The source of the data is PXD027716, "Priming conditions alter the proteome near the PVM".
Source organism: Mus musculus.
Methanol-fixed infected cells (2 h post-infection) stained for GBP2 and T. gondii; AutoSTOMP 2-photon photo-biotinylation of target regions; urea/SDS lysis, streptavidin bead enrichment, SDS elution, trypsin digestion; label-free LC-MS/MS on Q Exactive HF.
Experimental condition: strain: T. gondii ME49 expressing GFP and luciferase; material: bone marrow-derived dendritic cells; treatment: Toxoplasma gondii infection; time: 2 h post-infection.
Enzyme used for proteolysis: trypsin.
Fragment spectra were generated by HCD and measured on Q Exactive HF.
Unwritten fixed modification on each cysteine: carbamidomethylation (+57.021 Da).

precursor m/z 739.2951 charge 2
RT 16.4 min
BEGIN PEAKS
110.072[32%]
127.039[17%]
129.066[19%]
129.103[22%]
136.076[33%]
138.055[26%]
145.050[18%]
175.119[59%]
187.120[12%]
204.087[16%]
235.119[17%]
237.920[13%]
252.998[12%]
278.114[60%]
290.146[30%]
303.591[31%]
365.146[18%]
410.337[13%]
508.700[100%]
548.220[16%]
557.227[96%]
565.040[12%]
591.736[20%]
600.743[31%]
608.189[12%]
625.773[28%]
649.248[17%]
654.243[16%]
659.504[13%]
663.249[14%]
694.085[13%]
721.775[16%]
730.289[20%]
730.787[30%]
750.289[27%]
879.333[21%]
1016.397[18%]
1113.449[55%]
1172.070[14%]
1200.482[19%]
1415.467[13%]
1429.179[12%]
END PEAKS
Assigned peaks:
110.072: H immonium
136.076: Y immonium
175.119: y1+
235.119: int. PH
278.114: b2+
290.146: y2+
365.146: b3+
508.700: y8++
548.220: y9-H2O++
557.227: y9++
591.736: y10-H2O++
600.743: y10++
649.248: y11-NH3++
730.289: p-H2O++
730.787: p-NH3++
750.289: y6+
879.333: y7+
1016.397: y8+
1113.449: y9+
1200.482: y10+
Potential peptides:
1. YNSPHEDESEDR 0.99
Chemical formula: C59H84N18O27
Matched intensity: 67%
Bonds covered: 7 of 11
Organism: Mus musculus
Observed mass: 1476.576 Da